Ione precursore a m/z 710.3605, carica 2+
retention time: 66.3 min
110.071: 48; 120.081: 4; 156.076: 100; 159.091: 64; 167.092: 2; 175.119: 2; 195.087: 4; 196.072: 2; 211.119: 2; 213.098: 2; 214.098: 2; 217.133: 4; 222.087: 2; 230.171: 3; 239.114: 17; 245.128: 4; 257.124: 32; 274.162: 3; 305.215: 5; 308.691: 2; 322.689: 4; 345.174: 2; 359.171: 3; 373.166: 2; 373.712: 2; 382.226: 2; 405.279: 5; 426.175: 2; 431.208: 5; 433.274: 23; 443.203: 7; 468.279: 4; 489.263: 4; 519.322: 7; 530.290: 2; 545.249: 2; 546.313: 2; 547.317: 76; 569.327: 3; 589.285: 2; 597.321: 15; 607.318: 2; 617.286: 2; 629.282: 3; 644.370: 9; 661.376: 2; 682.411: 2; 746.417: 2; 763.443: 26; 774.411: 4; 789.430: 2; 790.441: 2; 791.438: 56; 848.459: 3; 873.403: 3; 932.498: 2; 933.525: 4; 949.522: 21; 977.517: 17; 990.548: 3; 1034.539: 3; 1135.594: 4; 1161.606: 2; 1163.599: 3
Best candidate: [TMTpro]-QNPFWWTH [high]
PTMs: a TMTpro tag on the N-terminus | Formula: C63[13C]7H91N15[15N]2O15 | Protein: Pre-mRNA-processing-splicing factor 8 (PRPF8, Q6P2Q9) | Residues: 1450-1457 | Observed mass: 1418.706 Da | Termini: one end was not made by the enzyme
Identified fragments:
110.071 imm(H)
120.081 imm(F)
156.076 y1
159.091 imm(W)
217.133 PF-CO internal
239.114 y2-H2O
245.128 PF internal
257.124 y2
305.215 intact tag
345.174 WW-CO internal
359.171 NPF internal
373.166 WW internal
405.279 a1
431.208 PFW internal
433.274 b1
443.203 y3
519.322 a2
530.290 b2-NH3
545.249 NPFW internal
547.317 b2
617.286 PFWW internal
629.282 y4
644.370 b3
763.443 a4
774.411 b4-NH3
791.438 b4
873.403 y6
949.522 a5
977.517 b5
1135.594 a6
1163.599 b6

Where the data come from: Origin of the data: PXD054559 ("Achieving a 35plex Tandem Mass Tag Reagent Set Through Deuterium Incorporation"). Sample: Homo sapiens. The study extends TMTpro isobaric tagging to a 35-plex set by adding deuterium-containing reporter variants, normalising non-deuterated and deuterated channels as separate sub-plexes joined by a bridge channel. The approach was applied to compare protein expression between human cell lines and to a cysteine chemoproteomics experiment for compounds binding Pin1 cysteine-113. Sample details: material: cells. Digest: trypsin. Fragmentation = HCD.